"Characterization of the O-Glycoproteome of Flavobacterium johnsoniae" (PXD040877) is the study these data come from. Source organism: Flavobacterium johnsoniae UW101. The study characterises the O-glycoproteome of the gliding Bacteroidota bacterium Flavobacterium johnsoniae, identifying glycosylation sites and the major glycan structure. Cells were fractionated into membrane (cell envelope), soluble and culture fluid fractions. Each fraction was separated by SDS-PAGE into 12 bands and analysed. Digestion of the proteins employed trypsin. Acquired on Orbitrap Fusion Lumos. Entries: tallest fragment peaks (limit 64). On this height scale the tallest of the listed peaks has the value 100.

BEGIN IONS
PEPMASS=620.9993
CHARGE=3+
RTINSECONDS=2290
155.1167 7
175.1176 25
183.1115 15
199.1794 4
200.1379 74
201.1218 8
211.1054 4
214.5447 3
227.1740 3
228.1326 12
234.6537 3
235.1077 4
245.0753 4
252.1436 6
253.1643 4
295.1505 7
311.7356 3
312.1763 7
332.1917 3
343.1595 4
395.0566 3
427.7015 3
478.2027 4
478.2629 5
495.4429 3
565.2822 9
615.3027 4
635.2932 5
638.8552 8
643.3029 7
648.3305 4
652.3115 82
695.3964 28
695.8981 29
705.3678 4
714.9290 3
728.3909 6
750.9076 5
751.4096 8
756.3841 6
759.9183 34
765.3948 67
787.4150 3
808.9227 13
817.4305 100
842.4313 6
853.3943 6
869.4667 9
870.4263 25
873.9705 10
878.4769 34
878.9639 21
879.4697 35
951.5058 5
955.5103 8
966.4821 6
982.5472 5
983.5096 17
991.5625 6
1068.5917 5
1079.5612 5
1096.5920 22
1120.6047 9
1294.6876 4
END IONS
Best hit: NLDEIREILLSN[Ammonia-loss]GVHR (moderate, 70%)
Neutral mass: 1859.976 Da
Fragment annotation:
mz,ion
817.4305,y14^2+
652.3115,y6
200.1379,a2
765.3948,y7
878.4769,y8
759.9183,y13^2+
695.8981,y12^2+ 13C
695.3964,y12^2+
175.1176,y1
870.4263,b7
1096.5920,b9
983.5096,b8
183.1115,internal-LS-18
808.9227,y14-17^2+
228.1326,b2
873.9705,y15^2+
1120.6047,y10
565.2822,y5
201.1218,internal-LS
751.4096,y13-17^2+
955.5103,a8
638.8552,y11^2+
312.1763,y2
295.1505,y2-17
853.3943,b7-17
991.5625,y9
966.4821,b8-17
842.4313,a7
750.9076,y13-18^2+
1079.5612,b9-17
1068.5917,a9
199.1794,internal-IL-28
343.1595,b3
245.0753,internal-DE
211.1054,b2-17
227.1740,internal-IL